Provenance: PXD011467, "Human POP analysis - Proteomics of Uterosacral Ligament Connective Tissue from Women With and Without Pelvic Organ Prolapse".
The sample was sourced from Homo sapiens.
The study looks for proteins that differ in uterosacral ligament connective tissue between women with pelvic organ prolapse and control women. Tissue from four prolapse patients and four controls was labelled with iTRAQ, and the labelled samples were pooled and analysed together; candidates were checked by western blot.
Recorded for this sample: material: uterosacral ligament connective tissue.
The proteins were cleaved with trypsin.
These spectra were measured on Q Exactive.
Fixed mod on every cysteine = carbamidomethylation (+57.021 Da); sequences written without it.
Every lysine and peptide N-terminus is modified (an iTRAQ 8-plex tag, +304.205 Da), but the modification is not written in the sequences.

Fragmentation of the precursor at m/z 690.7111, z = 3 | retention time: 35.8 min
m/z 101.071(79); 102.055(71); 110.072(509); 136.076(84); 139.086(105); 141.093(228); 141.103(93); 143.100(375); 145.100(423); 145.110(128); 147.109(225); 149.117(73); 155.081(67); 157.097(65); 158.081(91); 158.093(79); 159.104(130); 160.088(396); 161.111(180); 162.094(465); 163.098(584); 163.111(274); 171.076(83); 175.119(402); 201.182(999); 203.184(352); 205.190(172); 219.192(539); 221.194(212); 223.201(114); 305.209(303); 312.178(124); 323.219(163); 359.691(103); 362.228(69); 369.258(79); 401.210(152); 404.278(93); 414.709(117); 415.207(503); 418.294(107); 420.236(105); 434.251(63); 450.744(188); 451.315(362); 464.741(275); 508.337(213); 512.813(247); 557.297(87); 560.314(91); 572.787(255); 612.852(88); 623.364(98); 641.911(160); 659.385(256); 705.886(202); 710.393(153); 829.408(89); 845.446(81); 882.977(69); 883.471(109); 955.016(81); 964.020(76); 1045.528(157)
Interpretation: DHSGQVFSVVSN[Deamidated]GK
Reliability: high
Mass error: +5.4 ppm
Intensity explained: 23%
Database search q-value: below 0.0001
Species: Homo sapiens
Order not shown by the fragments: S3-Q5, F7-V10
Fragment assignments:
m/z 101.071(79) imm. Q; 102.055(71) unknown; 110.072(509) imm. H; 136.076(84) unknown; 139.086(105) unknown; 141.093(228) unknown; 141.103(93) unknown; 143.100(375) unknown; 145.100(423) unknown; 145.110(128) unknown; 147.109(225) unknown; 149.117(73) unknown; 155.081(67) unknown; 157.097(65) unknown; 158.081(91) unknown; 158.093(79) unknown; 159.104(130) unknown; 160.088(396) unknown; 161.111(180) unknown; 162.094(465) unknown; 163.098(584) unknown; 163.111(274) unknown; 171.076(83) unknown; 175.119(402) unknown; 201.182(999) unknown; 203.184(352) unknown; 205.190(172) unknown; 219.192(539) unknown; 221.194(212) unknown; 223.201(114) unknown; 305.209(303) tag ion; 312.178(124) unknown; 323.219(163) unknown; 359.691(103) unknown; 362.228(69) unknown; 369.258(79) unknown; 401.210(152) unknown; 404.278(93) unknown; 414.709(117) unknown; 415.207(503) b5++; 418.294(107) unknown; 420.236(105) b1; 434.251(63) unknown; 450.744(188) unknown; 451.315(362) y1; 464.741(275) b6++; 508.337(213) y2; 512.813(247) unknown; 557.297(87) b2; 560.314(91) unknown; 572.787(255) b8-H2O++; 612.852(88) unknown; 623.364(98) y3; 641.911(160) unknown; 659.385(256) unknown; 705.886(202) unknown; 710.393(153) y4; 829.408(89) b5; 845.446(81) unknown; 882.977(69) unknown; 883.471(109) unknown; 955.016(81) unknown; 964.020(76) unknown; 1045.528(157) unknown